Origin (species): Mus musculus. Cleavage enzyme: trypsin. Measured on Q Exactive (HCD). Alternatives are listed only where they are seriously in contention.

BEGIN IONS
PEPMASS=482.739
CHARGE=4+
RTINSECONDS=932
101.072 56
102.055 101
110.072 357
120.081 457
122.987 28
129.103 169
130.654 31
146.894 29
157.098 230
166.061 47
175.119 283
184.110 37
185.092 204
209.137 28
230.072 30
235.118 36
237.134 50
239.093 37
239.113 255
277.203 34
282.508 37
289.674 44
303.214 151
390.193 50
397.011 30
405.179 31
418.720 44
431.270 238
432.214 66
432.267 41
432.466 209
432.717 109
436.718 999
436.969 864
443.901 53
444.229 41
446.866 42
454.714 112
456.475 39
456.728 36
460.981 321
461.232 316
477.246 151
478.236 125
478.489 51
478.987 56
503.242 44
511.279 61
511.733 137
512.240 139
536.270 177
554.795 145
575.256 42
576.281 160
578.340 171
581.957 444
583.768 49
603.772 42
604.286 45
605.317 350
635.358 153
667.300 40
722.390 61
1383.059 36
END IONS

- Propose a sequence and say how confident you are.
  SPHVRQEEENSGFQKR [99%]

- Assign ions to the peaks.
    101.072 imm Q
  102.055 imm E
  110.072 imm H
  120.081 imm F
  157.098 a2
  175.119 y1
  185.092 b2
  289.674 y4^2+
  303.214 y2
  418.720 y7^2+
  431.270 y3
  436.718 y14^4+
  436.969 y14^4+ isotope
  460.981 y15^4+
  461.232 y15^4+ isotope
  478.236 p-H2O^4+
  478.489 p-NH3^4+
  503.242 y12^3+
  536.270 y13^3+
  578.340 y4
  581.957 y14^3+
  603.772 b10^2+
  635.358 y5
  667.300 b12-NH3^2+
  722.390 y6